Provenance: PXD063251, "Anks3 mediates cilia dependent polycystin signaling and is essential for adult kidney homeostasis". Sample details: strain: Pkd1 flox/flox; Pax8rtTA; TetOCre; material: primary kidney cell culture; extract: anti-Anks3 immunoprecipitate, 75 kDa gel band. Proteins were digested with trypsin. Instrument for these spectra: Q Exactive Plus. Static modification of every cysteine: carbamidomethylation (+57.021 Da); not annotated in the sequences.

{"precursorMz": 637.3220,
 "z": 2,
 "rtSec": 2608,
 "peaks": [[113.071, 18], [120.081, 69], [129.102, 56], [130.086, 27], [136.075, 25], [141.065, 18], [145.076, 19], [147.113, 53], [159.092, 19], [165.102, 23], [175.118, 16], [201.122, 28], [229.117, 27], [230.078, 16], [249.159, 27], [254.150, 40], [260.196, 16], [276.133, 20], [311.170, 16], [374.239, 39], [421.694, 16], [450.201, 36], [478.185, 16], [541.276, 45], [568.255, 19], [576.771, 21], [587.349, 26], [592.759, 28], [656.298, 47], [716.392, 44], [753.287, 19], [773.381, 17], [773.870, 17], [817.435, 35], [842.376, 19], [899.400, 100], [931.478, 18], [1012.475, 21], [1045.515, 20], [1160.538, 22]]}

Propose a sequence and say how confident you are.
IDNNTENVNLK
Estimated confidence: 99%

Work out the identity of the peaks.
y1-H2O at 129.102, y1 at 147.113, y6 at 716.392, y3 at 374.239, y7 at 817.435, a2 at 201.122, y1-NH3 at 130.086, b2 at 229.117, y5 at 587.349, y10 at 1160.538, y9 at 1045.515, y8 at 931.478, y2 at 260.196

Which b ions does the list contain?
b2.

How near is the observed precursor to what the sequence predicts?
With a calculated m/z of 637.3228, the error comes to -1.2 ppm.

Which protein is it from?
Cilia- and flagella-associated protein 97 (Cfap97, Q6ZPR1), residues 67 to 77.

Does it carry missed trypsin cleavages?
Count: 0.